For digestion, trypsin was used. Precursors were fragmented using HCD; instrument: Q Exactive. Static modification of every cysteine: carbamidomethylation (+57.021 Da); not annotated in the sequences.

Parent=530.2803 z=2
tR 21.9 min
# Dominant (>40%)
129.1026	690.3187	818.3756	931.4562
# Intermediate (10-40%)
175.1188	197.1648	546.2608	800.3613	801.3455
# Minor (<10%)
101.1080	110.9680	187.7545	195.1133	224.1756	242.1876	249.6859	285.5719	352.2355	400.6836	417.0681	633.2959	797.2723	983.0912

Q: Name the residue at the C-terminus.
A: R, arginine.

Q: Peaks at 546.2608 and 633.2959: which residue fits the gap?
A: The match is serine (S): gap 87.0351, residue mass 87.0320.

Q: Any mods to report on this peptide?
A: No reportable modification.

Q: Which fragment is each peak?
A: 175.12 [y1]; 546.26 [y5]; 633.30 [y6]; 690.32 [y7]; 818.38 [y8]; 931.46 [y9]; 242.19 [b2]; 800.36 [y8-H2O]; 801.35 [y8-NH3]; 400.68 [y8-H2O^2]; 224.18 [b2-H2O]; 352.24 [b3-H2O]; 101.11 [a1]

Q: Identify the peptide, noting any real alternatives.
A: KIQGSGANER (confident)